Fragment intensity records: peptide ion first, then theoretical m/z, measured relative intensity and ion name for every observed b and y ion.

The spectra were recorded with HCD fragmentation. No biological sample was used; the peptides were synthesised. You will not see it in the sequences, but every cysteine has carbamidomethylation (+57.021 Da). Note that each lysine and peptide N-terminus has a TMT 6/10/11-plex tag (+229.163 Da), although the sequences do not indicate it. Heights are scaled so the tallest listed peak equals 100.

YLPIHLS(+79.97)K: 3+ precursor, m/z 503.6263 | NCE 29
376.276=33 "y1"
393.234=4 "b1"
397.212=42 "y4++"
427.260=100 "b5++"
483.802=22 "b6++"
502.281=9 "y6++"
506.318=35 "b2"
543.274=23 "y2"
603.370=7 "b3"
656.358=11 "y3"
716.454=88 "b4"
853.513=5 "b5"

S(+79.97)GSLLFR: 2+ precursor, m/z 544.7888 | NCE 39
175.119=100 "y1"
322.187=17 "y2"
397.169=12 "b1"
435.271=13 "y3"
454.190=2 "b2"
541.222=9 "b3"
548.355=9 "y4"
635.388=6 "y5"
654.306=16 "b4"
692.409=24 "y6"
767.390=17 "b5"
914.459=2 "b6"

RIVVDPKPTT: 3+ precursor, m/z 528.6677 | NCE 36
120.066=1 "y1"
193.639=1 "b1++"
221.113=3 "y2"
299.716=2 "b3++"
318.166=11 "y3"
349.250=3 "b4++"
406.763=100 "b5++"
633.919=18 "b7++"
675.424=2 "y4"
772.477=22 "y5"
812.519=11 "b5"

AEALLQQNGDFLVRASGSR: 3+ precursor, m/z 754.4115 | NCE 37
175.119=25 "y1"
262.151=2 "y2"
301.207=15 "b1"
317.175=3 "y6++"
319.172=4 "y3"
366.709=1 "y7++"
406.204=8 "y4"
423.251=4 "y8++"
430.250=26 "b2"
477.242=18 "y5"
496.785=100 "y9++"
501.287=40 "b3"
554.299=3 "y10++"
582.810=11 "y11++"
614.371=79 "b4"
639.831=3 "y12++"
703.860=2 "y13++"
727.455=42 "b5"
767.890=7 "y14++"
824.432=7 "y15++"
855.514=19 "b6"
880.974=6 "y16++"
892.996=3 "b14++"
916.492=8 "y17++"
981.014=7 "y18++"
983.572=4 "b7"
992.564=7 "y9"
1044.058=11 "b18++"
1269.664=7 "b10"

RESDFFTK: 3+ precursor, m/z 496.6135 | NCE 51
193.639=23 "b1++"
258.161=16 "b2++"
301.677=17 "b3++"
359.190=100 "b4++"
376.276=46 "y1"
386.271=9 "b1"
432.724=3 "b5++"
477.323=47 "y2"
506.258=2 "b6++"
515.314=3 "b2"
602.346=9 "b3"
624.392=9 "y3"
717.373=45 "b4"
771.460=2 "y4"
864.441=3 "b5"

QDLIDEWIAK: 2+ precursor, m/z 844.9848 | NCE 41
358.229=21 "b1"
376.276=35 "y1"
447.313=40 "y2"
473.256=100 "b2"
560.397=18 "y3"
586.340=38 "b3"
699.424=17 "b4"
746.476=13 "y4"
814.451=52 "b5"
875.519=13 "y5"
943.493=39 "b6"
990.546=9 "y6"
1103.630=5 "y7"
1129.573=12 "b7"
1216.714=3 "y8"
1242.657=4 "b8"
1313.694=2 "b9"
1331.741=3 "y9"

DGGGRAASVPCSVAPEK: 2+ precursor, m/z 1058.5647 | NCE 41
345.197=48 "b1"
376.276=88 "y1"
402.219=16 "b2"
451.238=8 "b8++"
459.240=19 "b3"
500.772=6 "b9++"
505.318=16 "y2"
516.262=20 "b4"
549.299=6 "b10++"
602.371=100 "y3"
629.314=11 "b11++"
672.363=20 "b5"
672.830=8 "b12++"
673.408=33 "y4"
722.364=2 "b13++"
743.400=7 "b6"
814.437=6 "b7"
886.470=4 "y16++"
901.469=14 "b8"
1000.537=7 "b9"
1116.592=10 "y8"
1257.621=4 "b11"
1443.721=4 "b13"

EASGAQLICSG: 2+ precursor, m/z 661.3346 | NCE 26
163.071=5 "y2"
323.102=97 "y3"
359.213=1 "b1"
430.250=4 "b2"
436.186=13 "y4"
517.282=3 "b3"
549.270=3 "y5"
574.303=5 "b4"
645.341=16 "b5"
773.399=87 "b6"
886.483=100 "b7"
999.567=97 "b8"
1159.598=1 "b9"

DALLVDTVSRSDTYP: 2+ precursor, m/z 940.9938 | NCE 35
116.071=18 "y1"
279.134=12 "y2"
345.197=86 "b1"
416.234=78 "b2"
529.318=100 "b3"
642.402=75 "b4"
650.377=12 "b10++"
693.893=4 "b11++"
738.342=4 "y6"
741.471=36 "b5"
751.407=93 "b12++"
801.930=22 "b13++"
825.374=8 "y7"
856.498=65 "b6"
883.462=32 "b14++"
924.442=4 "y8"
957.545=15 "b7"
1025.490=58 "y9"
1056.614=9 "b8"
1140.517=21 "y10"
1143.646=3 "b9"
1239.585=18 "y11"
1352.669=22 "y12"
1465.753=7 "y13"
1501.806=2 "b12"
1536.790=12 "y14"